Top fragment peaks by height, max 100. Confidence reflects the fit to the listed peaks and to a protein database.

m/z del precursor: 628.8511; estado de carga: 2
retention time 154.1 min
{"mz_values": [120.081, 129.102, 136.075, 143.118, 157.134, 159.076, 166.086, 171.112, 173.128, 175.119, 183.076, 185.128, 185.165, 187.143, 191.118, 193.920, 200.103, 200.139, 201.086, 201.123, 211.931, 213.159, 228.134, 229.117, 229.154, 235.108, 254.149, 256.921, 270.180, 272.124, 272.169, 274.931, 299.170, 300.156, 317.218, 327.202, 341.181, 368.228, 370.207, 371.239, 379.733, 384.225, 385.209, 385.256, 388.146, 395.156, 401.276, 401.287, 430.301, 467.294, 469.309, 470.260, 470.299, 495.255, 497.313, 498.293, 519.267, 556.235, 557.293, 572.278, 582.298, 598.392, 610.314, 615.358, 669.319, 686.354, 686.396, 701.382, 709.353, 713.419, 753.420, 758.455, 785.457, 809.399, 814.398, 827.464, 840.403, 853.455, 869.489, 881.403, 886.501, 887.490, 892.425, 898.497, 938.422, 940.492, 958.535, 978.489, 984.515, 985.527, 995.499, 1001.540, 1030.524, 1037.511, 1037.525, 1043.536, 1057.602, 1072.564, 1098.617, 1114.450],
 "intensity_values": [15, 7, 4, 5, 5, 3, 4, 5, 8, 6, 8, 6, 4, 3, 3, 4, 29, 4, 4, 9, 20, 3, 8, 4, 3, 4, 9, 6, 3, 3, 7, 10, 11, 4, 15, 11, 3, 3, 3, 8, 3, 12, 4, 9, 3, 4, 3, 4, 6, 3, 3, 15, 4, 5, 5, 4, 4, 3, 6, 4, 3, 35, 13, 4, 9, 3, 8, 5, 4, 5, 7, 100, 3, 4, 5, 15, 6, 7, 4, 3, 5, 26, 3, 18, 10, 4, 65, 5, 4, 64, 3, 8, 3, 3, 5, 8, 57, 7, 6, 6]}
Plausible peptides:
1. AQVAEPYLPLR (prob. 0.99)
Precursor mass error: -3.8 ppm
Share of listed intensity explained: 36%
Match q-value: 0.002
From protein: Uridylate kinase (pyrH, A0A0V8RTE1)
Location: 105-115
Organism: Schaalia odontolytica
Measured neutral mass: 1255.688 Da
Specificity: one end was not made by the enzyme
Annotation: Imm-Y at 136.075; y_1 at 175.119; b_2-NH3 at 183.076; b_2 at 200.103; b_3 at 299.170; VAE internal at 300.156; y_3-NH3 at 368.228; b_4 at 370.207; y_6 2+ at 379.733; y_3 at 385.256; y_6 at 758.455; y_7-H2O at 869.489; y_7 at 887.490; y_8 at 958.535; y_9 at 1057.602

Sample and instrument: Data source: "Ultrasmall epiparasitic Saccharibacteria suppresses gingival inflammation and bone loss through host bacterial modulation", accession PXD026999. Organism of origin: Schaalia odontolytica. Recorded for this sample: material: cell wall; medium: brain heart infusion (BHI) broth; time: 24 h growth; extract: mutanolysin-released cell wall proteins. Cleaved with trypsin. Tandem mass spectra were obtained on Orbitrap Fusion.